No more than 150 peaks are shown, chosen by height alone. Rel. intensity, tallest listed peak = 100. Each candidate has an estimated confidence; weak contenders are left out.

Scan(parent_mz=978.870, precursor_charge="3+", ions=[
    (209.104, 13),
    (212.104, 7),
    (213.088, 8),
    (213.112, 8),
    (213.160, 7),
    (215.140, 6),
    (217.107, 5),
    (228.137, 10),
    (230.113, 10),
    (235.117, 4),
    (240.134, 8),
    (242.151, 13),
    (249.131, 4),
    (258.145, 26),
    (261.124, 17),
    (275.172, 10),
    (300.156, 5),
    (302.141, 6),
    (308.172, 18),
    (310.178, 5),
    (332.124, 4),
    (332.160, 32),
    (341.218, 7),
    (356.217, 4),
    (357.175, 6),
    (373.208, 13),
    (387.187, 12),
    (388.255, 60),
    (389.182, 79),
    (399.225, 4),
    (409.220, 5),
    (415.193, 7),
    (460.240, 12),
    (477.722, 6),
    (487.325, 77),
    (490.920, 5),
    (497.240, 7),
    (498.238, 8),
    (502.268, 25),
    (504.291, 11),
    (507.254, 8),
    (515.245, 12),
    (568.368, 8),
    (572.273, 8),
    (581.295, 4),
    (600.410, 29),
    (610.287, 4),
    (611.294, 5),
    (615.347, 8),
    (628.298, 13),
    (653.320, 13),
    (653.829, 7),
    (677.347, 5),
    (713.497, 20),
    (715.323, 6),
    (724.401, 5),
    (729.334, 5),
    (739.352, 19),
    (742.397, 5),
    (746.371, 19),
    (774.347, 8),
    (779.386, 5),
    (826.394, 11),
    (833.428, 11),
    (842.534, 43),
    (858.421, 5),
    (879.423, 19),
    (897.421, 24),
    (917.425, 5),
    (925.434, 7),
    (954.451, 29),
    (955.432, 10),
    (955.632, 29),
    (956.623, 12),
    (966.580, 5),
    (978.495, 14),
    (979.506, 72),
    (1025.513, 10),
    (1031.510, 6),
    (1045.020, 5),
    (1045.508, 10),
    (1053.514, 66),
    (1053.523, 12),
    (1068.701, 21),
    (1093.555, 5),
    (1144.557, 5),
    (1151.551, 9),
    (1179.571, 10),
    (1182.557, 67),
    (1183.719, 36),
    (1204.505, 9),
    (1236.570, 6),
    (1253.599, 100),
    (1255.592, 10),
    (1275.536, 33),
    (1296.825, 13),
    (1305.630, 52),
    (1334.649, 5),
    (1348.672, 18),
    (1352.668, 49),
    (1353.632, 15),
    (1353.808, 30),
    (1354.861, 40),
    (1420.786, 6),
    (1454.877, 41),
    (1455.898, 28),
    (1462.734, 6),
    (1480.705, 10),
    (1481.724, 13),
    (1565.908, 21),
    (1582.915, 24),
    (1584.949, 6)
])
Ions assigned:
209.104  b2+
212.104  internal QT-H2O
213.160  internal LV
215.140  internal TL
228.137  internal VQ
230.113  internal QT
242.151  internal LQ
258.145  y2-NH3+
275.172  y2+
300.156  internal VEA
308.172  b3+
341.218  internal VLQ
356.217  internal LLE
357.175  internal AGVE
387.187  internal TGLD
388.255  y3+
399.225  internal VEAV
409.220  b4+
477.722  b10++
487.325  y4+
504.291  b5-H2O+
600.410  y5+
713.497  y6+
739.352  b7+
826.394  b8+
842.534  y7+
879.423  b9-H2O+
897.421  b9+
925.434  b19-NH3++
954.451  b10+
955.632  y8+
1025.513  a11+
1053.514  b11+
1068.701  y9+
1182.557  b12+
1183.719  y10+
1253.599  b13+
1296.825  y11+
1334.649  b14-H2O+
1352.668  b14+
1454.877  y13+
1462.734  b15-H2O+
1480.705  b15+
1565.908  y14-NH3+
1582.915  y14+
Possible sequences: {"AHVTLGC(cam)SAGVEAVQTGLDLLEILVLQK": "almost certain"}
Formula: C129H220N34O41S
Theoretical neutral mass: 2933.5896 Da
Bonds covered: 22 of 27
Source protein: 2',3'-cyclic-nucleotide 3'-phosphodiesterase (cnp, A0AC58J1L0)
Residues: 333-360
Organism: Danio rerio
Precursor neutral mass: 2933.588 Da

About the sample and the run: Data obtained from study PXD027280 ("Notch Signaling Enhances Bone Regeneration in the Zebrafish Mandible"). Sample source (organism): Danio rerio. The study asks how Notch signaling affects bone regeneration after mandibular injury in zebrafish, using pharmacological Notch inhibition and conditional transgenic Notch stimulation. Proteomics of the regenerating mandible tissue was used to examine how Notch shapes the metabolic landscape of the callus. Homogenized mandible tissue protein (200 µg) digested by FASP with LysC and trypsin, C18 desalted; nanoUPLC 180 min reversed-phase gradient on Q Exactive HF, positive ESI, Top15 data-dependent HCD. The sample: material: regenerating mandible tissue. The protein sample was treated with trypsin for digestion. Source instrument: Q Exactive HF. Fragment peaks have been charge-reduced to 1+ wherever their charge could be determined.